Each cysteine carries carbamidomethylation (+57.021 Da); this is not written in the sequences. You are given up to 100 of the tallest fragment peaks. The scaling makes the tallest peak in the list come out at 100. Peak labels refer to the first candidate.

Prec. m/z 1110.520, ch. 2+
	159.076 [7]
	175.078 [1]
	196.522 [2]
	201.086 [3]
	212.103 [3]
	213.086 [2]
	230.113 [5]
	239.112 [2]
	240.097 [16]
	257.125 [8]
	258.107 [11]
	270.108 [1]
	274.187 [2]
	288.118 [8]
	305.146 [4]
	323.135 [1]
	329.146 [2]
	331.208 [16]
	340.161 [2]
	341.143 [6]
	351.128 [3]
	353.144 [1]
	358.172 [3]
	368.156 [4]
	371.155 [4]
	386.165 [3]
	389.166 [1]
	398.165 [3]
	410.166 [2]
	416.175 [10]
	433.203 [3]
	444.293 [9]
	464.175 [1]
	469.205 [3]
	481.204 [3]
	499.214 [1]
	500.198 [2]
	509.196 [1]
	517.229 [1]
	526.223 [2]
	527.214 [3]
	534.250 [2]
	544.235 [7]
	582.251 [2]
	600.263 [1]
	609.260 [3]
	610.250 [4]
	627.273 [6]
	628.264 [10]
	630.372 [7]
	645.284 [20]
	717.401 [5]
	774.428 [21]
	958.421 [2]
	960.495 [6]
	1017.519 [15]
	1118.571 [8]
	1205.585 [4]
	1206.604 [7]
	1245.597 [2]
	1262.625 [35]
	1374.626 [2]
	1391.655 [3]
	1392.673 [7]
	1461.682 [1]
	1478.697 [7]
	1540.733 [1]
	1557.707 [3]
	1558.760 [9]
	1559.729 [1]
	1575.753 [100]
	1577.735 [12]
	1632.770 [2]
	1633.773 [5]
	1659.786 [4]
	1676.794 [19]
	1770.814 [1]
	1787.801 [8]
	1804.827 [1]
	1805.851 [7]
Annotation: {"b2": 159.076, "internal-AE": 201.086, "internal-QT-H2O": 212.103, "internal-QT": 230.113, "internal-EQ-H2O": 240.097, "internal-QQ": 257.125, "internal-EQ": 258.107, "b3-H2O": 270.108, "y2": 274.187, "b3": 288.118, "internal-AEQ": 329.146, "y3": 331.208, "internal-QQT-H2O": 340.161, "internal-QQT": 358.172, "internal-EQQ-H2O": 368.156, "internal-PSEG": 371.155, "internal-EQQ": 386.165, "b4-H2O": 398.165, "b4": 416.175, "y4": 444.293, "b5-H2O": 526.223, "b5-NH3": 527.214, "b5": 544.235, "b6-H2O": 627.273, "b6-NH3": 628.264, "y5": 630.372, "b6": 645.284, "y6": 717.401, "y7": 774.428, "b9": 958.421, "y8": 960.495, "y9": 1017.519, "y10": 1118.571, "y11": 1205.585, "y12-NH3": 1245.597, "y12": 1262.625, "y13-NH3": 1374.626, "y13": 1391.655, "y14-NH3": 1461.682, "y14": 1478.697, "y15": 1575.753, "y16-NH3": 1659.786, "y16": 1676.794}
Proposed peptide: SAEQQTPSEGSTGWGSWLGVR (prob. 99%)
Matched intensity: 77%; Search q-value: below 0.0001; Observed mass: 2219.025 Da; Residues the ladder does not order: S1-A2, V20-R21

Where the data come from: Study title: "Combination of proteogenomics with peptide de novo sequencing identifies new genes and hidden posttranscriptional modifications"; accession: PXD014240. This one is from Sordaria macrospora. The enzyme used for digestion was trypsin.